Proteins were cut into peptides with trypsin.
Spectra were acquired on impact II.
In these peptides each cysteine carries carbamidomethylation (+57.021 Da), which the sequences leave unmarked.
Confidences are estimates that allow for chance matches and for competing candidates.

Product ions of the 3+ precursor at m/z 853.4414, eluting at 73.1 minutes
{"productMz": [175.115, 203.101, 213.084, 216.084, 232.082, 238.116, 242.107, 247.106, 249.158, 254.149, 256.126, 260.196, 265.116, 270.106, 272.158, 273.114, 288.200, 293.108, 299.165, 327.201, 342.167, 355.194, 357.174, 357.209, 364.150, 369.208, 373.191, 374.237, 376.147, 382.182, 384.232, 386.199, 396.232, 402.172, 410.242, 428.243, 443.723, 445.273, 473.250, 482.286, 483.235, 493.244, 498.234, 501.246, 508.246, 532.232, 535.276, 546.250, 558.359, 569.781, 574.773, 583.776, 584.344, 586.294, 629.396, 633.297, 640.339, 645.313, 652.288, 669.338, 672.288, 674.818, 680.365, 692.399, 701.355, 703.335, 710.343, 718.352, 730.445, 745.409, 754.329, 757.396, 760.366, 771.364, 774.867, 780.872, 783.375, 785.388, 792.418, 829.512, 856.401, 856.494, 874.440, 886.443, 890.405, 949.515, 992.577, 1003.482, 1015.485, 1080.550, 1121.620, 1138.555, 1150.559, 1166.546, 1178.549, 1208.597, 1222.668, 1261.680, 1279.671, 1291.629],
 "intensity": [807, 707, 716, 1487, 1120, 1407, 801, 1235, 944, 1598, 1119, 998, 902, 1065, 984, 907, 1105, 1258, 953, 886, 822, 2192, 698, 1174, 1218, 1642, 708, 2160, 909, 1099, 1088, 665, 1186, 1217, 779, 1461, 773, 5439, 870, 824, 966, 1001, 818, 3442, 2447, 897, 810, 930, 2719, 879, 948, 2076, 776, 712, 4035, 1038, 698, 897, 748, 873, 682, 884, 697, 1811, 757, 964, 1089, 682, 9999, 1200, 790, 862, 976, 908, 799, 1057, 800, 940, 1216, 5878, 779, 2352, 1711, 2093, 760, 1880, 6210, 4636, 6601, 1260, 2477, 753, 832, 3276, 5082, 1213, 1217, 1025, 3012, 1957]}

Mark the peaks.
m/z 260.196: y2
m/z 374.237: y3
m/z 445.273: y4
m/z 558.359: y5
m/z 629.396: y6
m/z 730.445: y7
m/z 829.512: y8
m/z 992.577: y9
m/z 1121.620: y10
m/z 1222.668: y11
m/z 640.339: y12 2+
m/z 384.232: b4
m/z 874.440: b8
m/z 1003.482: b9
m/z 1166.546: b10
m/z 583.776: b10 2+
m/z 357.209: y3-NH3
m/z 1261.680: y12-H2O
m/z 493.244: b9-H2O 2+
m/z 574.773: b10-H2O 2+
m/z 710.343: b13-H2O 2+
m/z 774.867: b14-H2O 2+
m/z 856.401: b15-H2O 2+
m/z 1138.555: a10
m/z 247.106: internal TY-H2O
m/z 254.149: internal LGT-H2O
m/z 265.116: internal TY
m/z 272.158: internal LGT

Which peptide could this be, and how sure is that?
1) LGGRPTYEEYLGTEYVTAIANLK (confidence 0.99)

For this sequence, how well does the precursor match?
Calculated m/z: 853.4427; error: -1.6 ppm.

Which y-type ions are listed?
y2, y3, y4, y5, y6, y7, y8, y9, y10, y11 and y12.

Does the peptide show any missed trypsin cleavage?
Zero missed sites.